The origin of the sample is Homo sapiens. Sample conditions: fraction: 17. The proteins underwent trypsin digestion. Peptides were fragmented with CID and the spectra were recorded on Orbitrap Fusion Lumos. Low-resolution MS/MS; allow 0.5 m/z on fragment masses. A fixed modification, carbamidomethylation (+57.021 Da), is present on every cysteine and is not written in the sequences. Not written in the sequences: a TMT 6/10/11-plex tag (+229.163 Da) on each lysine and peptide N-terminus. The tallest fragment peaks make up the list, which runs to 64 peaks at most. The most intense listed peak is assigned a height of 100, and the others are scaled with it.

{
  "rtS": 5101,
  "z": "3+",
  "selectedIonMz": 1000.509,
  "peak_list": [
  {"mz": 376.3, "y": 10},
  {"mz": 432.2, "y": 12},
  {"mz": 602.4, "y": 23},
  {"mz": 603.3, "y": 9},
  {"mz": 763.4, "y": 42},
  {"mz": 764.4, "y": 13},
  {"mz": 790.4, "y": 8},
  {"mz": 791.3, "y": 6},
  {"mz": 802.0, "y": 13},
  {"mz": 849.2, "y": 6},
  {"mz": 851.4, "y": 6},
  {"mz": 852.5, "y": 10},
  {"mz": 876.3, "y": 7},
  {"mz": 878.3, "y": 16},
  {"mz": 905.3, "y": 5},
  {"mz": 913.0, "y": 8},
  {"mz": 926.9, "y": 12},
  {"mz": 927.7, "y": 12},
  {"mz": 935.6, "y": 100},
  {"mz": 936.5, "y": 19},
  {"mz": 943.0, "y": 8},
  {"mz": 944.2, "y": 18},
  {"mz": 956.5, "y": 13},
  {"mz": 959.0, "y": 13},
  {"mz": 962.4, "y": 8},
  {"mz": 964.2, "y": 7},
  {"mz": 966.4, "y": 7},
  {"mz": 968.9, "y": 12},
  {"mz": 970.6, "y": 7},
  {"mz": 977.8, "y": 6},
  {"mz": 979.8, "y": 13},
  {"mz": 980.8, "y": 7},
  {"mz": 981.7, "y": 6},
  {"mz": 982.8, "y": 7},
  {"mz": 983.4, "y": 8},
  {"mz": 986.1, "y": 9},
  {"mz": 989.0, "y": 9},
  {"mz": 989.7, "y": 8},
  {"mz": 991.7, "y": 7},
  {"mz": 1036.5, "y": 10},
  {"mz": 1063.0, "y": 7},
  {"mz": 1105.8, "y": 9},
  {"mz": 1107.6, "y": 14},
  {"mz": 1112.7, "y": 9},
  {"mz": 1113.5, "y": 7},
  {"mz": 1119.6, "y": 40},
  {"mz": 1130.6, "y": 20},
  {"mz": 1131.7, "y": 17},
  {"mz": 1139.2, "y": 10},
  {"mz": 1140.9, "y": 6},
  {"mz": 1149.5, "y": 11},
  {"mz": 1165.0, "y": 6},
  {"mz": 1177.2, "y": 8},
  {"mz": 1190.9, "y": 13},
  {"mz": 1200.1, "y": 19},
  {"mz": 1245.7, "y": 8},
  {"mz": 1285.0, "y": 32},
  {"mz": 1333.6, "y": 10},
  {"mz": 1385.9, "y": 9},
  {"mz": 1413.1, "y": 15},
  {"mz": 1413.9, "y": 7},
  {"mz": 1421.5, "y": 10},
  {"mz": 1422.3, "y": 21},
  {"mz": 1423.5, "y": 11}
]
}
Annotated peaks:
- 376.3: y1
- 602.4: y3
- 790.4: y5
- 1130.6: y8
- 1245.7: y9
- 802.0: y10 2+
- 852.5: y11 2+
- 982.8: y13 2+
- 1063.0: y14 2+
- 1119.6: y15 2+
- 1285.0: y18 2+
- 432.2: b2
- 763.4: b5
- 876.3: b6
- 1036.5: b7
- 1149.5: b8
- 878.3: b11 2+
- 935.6: b12 2+
- 1105.8: b15 2+
- 1200.1: b17 2+
- 983.4: y7-H2O
- 1112.7: y8-H2O
- 1190.9: b17-H2O 2+
- 603.3: y3 M+1
- 764.4: b5 M+1
- 1131.7: y8 M+1
Potential peptides: {"SDSEDICLFTKDEPNSTPEK": "99%"}
Theoretical neutral mass: 2998.5050 Da
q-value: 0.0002
Protein match: Ribosomal L1 domain-containing protein 1 (RSL1D1, O76021)
Protein positions: 90-109
Protein's organism: Homo sapiens
Order not fixed by the main ion series: S1-D2, S3-D5, E13-N15, S16-T17, P18-E19